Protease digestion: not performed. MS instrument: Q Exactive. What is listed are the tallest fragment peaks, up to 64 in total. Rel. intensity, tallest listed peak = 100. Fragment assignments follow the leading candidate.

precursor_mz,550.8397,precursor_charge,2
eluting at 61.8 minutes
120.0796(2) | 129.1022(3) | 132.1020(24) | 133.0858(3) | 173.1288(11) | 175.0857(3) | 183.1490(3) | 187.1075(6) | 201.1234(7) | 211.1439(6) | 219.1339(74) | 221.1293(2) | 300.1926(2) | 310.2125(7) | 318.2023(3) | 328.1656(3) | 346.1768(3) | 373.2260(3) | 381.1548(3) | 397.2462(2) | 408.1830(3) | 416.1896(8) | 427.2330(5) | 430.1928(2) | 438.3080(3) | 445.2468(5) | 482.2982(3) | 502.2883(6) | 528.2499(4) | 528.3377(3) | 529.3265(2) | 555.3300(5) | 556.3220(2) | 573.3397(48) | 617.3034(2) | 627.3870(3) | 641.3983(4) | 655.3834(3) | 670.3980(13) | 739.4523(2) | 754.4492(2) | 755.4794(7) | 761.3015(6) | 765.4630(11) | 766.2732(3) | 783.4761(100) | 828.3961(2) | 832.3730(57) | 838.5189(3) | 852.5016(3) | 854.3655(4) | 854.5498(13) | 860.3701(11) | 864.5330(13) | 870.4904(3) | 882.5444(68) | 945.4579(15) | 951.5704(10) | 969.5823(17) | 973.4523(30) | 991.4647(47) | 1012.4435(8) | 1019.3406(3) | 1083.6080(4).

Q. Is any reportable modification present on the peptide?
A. No, none to report.

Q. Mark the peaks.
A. y_1 (132.1020); y_2 (219.1339); y_3 (318.2023); y_5 (528.3377); b_3 (373.2260); b_5 (573.3397); b_6 (670.3980); b_7 (783.4761); b_8 (882.5444); b_9 (969.5823); y_2-H2O (201.1234); y_3-H2O (300.1926); b_5-H2O (555.3300); b_7-H2O (765.4630); b_8-H2O (864.5330); b_9-H2O (951.5704); a_7 (755.4794); a_8 (854.5498); int PL-CO (183.1490); int VS (187.1075); int PL (211.1439); int VPL (310.2125); int PFT-H2O (328.1656); int PFT (346.1768); int PLVS (397.2462); int PFTV (445.2468); int PFTVPL (655.3834); F immonium (120.0796)

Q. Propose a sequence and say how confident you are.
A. {"KPFTVPLVSL": 0.99}

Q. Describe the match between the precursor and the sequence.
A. +0.6 ppm, based on a calculated m/z of 550.8393.

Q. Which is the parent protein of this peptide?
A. Copine-2 (CPNE2, Q96FN4), residues 208 to 217.

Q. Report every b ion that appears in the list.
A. b3, b5, b6, b7, b8 and b9.